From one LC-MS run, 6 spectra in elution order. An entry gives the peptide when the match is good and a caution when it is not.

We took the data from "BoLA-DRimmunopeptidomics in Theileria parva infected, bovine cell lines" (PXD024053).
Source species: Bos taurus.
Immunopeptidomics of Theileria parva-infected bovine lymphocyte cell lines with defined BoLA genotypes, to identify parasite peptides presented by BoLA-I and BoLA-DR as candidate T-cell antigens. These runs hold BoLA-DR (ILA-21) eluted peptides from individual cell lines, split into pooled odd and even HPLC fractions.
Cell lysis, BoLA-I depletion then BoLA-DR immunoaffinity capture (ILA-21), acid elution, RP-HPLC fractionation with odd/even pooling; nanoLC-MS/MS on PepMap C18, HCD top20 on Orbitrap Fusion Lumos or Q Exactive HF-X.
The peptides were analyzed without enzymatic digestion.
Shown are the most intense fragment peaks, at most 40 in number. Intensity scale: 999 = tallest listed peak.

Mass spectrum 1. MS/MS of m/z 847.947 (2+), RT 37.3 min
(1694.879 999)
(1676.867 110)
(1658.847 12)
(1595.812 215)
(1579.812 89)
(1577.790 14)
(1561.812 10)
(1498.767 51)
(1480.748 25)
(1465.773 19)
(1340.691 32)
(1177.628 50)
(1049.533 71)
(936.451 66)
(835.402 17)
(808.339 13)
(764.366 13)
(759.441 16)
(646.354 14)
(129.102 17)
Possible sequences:
- VPGTYKITASARGYNP (99%)
Peak annotations: 646.354 -> b6+; 759.441 -> b7+; 764.366 -> y7+; 835.402 -> y8+; 936.451 -> y9+; 1049.533 -> y10+; 1177.628 -> y11+; 1340.691 -> y12+; 1465.773 -> b14+; 1480.748 -> y14-H2O+; 1498.767 -> y14+; 1561.812 -> b15-H2O+; 1577.790 -> y15-H2O+; 1579.812 -> b15+; 1595.812 -> y15+; 1694.879 -> precursor+

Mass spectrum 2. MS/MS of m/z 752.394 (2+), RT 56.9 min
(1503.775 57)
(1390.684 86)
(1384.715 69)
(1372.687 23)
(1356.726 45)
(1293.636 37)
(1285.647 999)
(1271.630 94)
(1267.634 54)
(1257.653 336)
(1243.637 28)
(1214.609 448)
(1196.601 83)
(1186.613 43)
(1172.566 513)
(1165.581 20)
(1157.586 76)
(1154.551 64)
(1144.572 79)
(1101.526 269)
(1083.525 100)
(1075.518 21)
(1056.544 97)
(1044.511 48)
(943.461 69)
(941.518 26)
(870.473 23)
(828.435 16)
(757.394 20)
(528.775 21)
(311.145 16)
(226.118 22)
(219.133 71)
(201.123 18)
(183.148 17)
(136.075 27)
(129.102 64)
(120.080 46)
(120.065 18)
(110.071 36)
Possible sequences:
- IPQFRIDADTGAVT (99%)
Peak annotations: 120.065 -> y1+; 120.080 -> F immonium; 183.148 -> a2+; 201.123 -> y2-H2O+; 219.133 -> y2+; 226.118 -> internal PQ; 528.775 -> b9++; 757.394 -> internal PQFRID; 870.473 -> b7+; 941.518 -> b8+; 1056.544 -> b9+; 1157.586 -> b10+; 1165.581 -> y11+; 1186.613 -> a11+; 1196.601 -> b11-H2O+; 1214.609 -> b11+; 1257.653 -> a12+; 1267.634 -> b12-H2O+; 1285.647 -> b12+; 1293.636 -> y12+; 1356.726 -> a13+; 1372.687 -> y13-H2O+; 1384.715 -> b13+; 1390.684 -> y13+; 1503.775 -> precursor+

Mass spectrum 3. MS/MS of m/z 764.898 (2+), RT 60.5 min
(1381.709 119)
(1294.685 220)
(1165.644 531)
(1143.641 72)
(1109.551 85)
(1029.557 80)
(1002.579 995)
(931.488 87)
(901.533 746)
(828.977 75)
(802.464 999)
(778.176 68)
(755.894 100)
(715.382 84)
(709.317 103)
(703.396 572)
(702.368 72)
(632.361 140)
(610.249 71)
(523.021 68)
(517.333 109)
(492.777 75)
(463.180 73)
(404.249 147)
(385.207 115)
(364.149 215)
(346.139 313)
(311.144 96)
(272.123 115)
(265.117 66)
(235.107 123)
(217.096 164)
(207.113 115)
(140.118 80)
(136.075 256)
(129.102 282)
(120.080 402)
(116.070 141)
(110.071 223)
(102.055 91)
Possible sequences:
- FSEYTVVADISVAK (99%)
Peak annotations: 102.055 -> E immonium; 120.080 -> F immonium; 129.102 -> y1-H2O+; 136.075 -> Y immonium; 207.113 -> a2+; 217.096 -> b2-H2O+; 235.107 -> b2+; 265.117 -> internal YT; 346.139 -> b3-H2O+; 364.149 -> b3+; 385.207 -> internal VVAD; 404.249 -> y4+; 517.333 -> y5+; 610.249 -> b5-H2O+; 632.361 -> y6+; 703.396 -> y7+; 709.317 -> b6-H2O+; 755.894 -> precursor-H2O++; 802.464 -> y8+; 901.533 -> y9+; 1002.579 -> y10+; 1165.644 -> y11+; 1294.685 -> y12+; 1381.709 -> y13+

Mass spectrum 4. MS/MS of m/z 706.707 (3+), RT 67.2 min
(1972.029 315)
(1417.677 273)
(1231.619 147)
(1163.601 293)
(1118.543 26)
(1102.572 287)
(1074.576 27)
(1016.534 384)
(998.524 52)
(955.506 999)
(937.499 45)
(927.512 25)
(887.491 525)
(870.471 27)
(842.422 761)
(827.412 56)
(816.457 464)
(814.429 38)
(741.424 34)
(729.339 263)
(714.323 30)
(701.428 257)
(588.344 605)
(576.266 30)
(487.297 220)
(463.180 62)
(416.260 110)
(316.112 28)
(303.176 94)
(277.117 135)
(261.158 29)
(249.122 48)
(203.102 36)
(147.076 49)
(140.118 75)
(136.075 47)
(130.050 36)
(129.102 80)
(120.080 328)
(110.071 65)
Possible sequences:
- KPEDSTALLFEADITALRQ (99%)
Peak annotations: 120.080 -> F immonium; 130.050 -> y1-NH3+; 147.076 -> y1+; 249.122 -> internal FE-CO; 261.158 -> internal LF; 277.117 -> internal FE; 303.176 -> y2+; 316.112 -> internal EAD; 416.260 -> y3+; 463.180 -> internal FEAD; 487.297 -> y4+; 588.344 -> y5+; 701.428 -> y6+; 729.339 -> b7+; 814.429 -> a8+; 816.457 -> y7+; 842.422 -> b8+; 870.471 -> y8-NH3+; 887.491 -> y8+; 927.512 -> a9+; 937.499 -> b9-H2O+; 955.506 -> b9+; 998.524 -> y9-H2O+; 1016.534 -> y9+; 1074.576 -> a10+; 1102.572 -> b10+; 1163.601 -> y10+; 1231.619 -> b11+; 1417.677 -> b13+; 1972.029 -> b18+

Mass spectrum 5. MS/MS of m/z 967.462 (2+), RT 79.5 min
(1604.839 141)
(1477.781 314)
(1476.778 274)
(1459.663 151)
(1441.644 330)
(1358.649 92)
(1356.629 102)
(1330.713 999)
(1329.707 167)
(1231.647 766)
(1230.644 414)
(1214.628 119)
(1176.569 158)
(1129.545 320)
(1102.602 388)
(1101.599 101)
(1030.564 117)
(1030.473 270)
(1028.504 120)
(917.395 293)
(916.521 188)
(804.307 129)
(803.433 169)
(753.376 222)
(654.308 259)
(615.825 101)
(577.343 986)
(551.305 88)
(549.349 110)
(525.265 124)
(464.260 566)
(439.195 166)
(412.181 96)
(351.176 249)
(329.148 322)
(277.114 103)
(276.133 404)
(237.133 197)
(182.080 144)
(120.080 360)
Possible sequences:
- NPDNSFEILVDQSVVNSG (90%)
Peak annotations: 120.080 -> F immonium; 277.114 -> y3+; 804.307 -> b7+; 917.395 -> b8+; 1030.473 -> b9+; 1129.545 -> b10+; 1441.644 -> b13-H2O+; 1459.663 -> b13+
Another precursor seems to contribute: VHNIIPEINAEVFQFY, 2+, precursor 967.00. Ions: 182.080 -> y1+; 237.133 -> b2+; 329.148 -> y2+; 351.176 -> b3+; 464.260 -> b4+; 577.343 -> b5+; 803.433 -> b7+; 916.521 -> b8+; 1030.564 -> b9+; 1101.599 -> b10+; 1230.644 -> b11+; 1329.707 -> b12+; 1476.778 -> b13+; 1604.839 -> b14+

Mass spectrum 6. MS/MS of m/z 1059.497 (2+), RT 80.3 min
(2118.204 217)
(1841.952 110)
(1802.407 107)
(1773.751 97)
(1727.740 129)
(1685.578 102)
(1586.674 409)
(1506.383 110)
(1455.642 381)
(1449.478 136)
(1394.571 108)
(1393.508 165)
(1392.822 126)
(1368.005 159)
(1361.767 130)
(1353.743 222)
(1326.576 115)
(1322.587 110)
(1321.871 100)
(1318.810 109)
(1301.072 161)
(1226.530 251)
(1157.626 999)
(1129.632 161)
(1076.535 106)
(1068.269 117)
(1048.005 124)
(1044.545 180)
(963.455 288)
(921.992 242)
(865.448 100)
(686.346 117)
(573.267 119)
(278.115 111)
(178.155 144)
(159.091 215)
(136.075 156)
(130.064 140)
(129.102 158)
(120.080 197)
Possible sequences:
- ADDLYRYDVDTQMWTIL (60%)
Peak annotations: 136.075 -> Y immonium; 159.091 -> W immonium; 1226.530 -> b10+; 1455.642 -> b12+; 1586.674 -> b13+